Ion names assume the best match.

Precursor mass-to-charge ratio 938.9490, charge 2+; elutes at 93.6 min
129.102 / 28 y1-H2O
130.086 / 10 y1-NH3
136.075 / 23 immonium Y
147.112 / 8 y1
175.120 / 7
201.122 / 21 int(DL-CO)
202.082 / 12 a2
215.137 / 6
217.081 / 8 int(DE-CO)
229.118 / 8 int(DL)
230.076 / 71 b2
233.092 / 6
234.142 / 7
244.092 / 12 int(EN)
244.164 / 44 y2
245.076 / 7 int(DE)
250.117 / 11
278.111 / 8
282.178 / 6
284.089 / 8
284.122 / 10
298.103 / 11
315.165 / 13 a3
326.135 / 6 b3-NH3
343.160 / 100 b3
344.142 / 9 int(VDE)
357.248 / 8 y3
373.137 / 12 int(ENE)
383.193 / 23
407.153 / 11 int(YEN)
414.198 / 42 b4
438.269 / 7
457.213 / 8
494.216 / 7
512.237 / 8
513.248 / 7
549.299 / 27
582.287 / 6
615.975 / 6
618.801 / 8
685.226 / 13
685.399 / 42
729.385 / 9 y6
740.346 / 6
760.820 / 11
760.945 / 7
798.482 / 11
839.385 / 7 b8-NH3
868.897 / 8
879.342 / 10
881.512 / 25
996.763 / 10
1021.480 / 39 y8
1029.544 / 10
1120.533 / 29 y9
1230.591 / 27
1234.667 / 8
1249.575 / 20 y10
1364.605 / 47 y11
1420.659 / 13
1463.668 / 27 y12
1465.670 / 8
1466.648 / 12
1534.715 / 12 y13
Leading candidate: NDLAVDEVYENEEIPK [90%]
PTMs: none
Monoisotopic mass: 1875.8738 Da
Precursor error: +5.1 ppm
Matched intensity: 61%
Bonds covered: 11 of 15
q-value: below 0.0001
Organism: Mytilus edulis
Precursor neutral mass: 1875.883 Da
Order not fixed by the main ion series: N1-D2, Y9-E10, N11-E13

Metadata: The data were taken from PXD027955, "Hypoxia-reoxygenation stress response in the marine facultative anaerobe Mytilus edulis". Sample origin: Mytilus edulis. Sample details: material: digestive gland mitochondria; extract: phosphoprotein enrichment; treatment: normoxic control. Proteolysis was carried out with trypsin. The mass spectrometer was Q Exactive.